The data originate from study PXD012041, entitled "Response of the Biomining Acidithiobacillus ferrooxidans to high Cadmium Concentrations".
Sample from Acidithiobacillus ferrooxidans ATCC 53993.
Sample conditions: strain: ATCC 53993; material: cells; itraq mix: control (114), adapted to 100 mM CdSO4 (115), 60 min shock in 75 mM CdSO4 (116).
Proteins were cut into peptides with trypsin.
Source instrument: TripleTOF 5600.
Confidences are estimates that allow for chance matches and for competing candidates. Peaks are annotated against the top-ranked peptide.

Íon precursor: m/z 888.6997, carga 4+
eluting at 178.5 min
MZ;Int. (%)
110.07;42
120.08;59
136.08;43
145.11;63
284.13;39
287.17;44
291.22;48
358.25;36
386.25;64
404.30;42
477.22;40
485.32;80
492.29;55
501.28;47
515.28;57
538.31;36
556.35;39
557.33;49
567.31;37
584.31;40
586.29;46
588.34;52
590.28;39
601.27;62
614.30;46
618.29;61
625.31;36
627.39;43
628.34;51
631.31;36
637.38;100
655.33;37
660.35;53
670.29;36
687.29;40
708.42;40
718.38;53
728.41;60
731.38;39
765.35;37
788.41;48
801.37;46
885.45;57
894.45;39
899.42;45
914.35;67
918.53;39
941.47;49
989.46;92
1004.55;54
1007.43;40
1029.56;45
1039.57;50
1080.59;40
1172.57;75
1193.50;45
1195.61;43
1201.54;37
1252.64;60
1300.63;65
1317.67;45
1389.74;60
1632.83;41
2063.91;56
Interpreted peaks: 637.38 y(5) | 989.46 b(8) | 1300.63 b(11) | 145.11 whole tag | 601.27 b(10)^2 | 120.08 imm F | 2063.91 b(18) | 492.29 y(3)-NH3 | 291.22 y(1) | 614.30 b(5) | 136.08 imm Y | 110.07 imm H | 708.42 y(6) | 477.22 b(4) | 1201.54 b(10)
Putative IDs:
* [iTRAQ4plex]-GGSMHLFDPDVHFMGGYALVGGPFPLAAGFAK[iTRAQ4plex] (confidence 90%)
Explained intensity: 27%
Protein match: Pyruvate dehydrogenase E1 component subunit alpha (pdhA, A0A179BPG4)
Position in protein: 96-127
Protein's organism: Acidithiobacillus ferrooxidans
Neutral mass: 3550.770 Da